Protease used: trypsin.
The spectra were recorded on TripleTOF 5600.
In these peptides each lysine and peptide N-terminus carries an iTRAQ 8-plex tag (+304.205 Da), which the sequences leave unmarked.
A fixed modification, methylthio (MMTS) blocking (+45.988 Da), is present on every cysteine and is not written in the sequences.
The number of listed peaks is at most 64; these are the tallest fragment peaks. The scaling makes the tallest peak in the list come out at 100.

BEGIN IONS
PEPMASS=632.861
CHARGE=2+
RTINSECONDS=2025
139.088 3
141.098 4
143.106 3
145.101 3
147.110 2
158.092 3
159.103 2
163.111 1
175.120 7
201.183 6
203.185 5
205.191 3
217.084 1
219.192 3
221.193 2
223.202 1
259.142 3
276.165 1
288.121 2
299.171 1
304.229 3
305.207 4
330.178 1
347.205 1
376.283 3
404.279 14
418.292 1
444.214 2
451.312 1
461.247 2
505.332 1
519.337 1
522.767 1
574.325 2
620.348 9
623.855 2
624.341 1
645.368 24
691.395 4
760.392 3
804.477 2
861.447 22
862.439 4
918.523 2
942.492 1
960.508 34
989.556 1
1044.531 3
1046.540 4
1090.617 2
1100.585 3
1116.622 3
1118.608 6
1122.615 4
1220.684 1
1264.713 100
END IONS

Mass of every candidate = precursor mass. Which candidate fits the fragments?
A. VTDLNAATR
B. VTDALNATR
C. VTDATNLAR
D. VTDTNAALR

(B)
Number of matched b and y ions: 12 for A, 16 for B, 10 for C and 8 for D.

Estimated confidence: very strong
Identified fragments: y(1)-NH3 (158.092); y(1) (175.120); y(2)-NH3 (259.142); y(2) (276.165); int TDA (288.121); int ALN (299.171); y(3)-NH3 (330.178); y(3) (347.205); a(1) (376.283); b(1) (404.279); y(4)-NH3 (444.214); y(4) (461.247); b(2) (505.332); y(5) (574.325); b(3) (620.348); precursor-H2O^2 (623.855); precursor-NH3^2 (624.341); y(6) (645.368); b(4) (691.395); y(7) (760.392); b(5) (804.477); y(8) (861.447); b(6) (918.523); b(7) (989.556); b(8) (1090.617); precursor (1264.713)